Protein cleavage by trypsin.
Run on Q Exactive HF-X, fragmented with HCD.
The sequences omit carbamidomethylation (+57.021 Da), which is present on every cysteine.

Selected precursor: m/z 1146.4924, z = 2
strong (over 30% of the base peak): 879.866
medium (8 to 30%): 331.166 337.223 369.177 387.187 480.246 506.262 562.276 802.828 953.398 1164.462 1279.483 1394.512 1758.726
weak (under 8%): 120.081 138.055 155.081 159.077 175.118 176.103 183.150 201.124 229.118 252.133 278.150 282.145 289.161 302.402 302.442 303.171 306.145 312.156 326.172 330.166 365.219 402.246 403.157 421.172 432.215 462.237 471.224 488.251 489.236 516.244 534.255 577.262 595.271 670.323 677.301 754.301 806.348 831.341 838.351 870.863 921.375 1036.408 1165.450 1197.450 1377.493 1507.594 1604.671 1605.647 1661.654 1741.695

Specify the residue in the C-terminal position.
Arginine (R).

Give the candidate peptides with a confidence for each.
DLTGFPGPLN[Deamidated]DQDN[Deamidated]EDCINR
How sure: 0.99
Could also be: none in contention

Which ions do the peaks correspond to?
y1 = 175.118; y2 = 289.161; y3 = 402.246; y4 = 562.276; y5 = 677.301; y6 = 806.348; y7 = 921.375; y8 = 1036.408; y9 = 1164.462; y10 = 1279.483; y11 = 1394.512; y12 = 1507.594; y12^2+ = 754.301; y13^2+ = 802.828; y14^2+ = 831.341; y15 = 1758.726; y15^2+ = 879.866; y16^2+ = 953.398; b2 = 229.118; b3 = 330.166; b4 = 387.187; b5 = 534.255; y11-17 = 1377.493; y15-17 = 1741.695; y15-18^2+ = 870.863; b3-18 = 312.156; b4-18 = 369.177; b5-18 = 516.244; b7-18 = 670.323; a2 = 201.124; a5 = 506.262; int PG = 155.081; int TG = 159.077; int PGP = 252.133; int TGF = 306.145; int PLN[Deamidated] = 326.172; int PGPL = 365.219; int PGPLN[Deamidated] = 480.246; int PGPLN[Deamidated]D = 595.271; F immonium = 120.081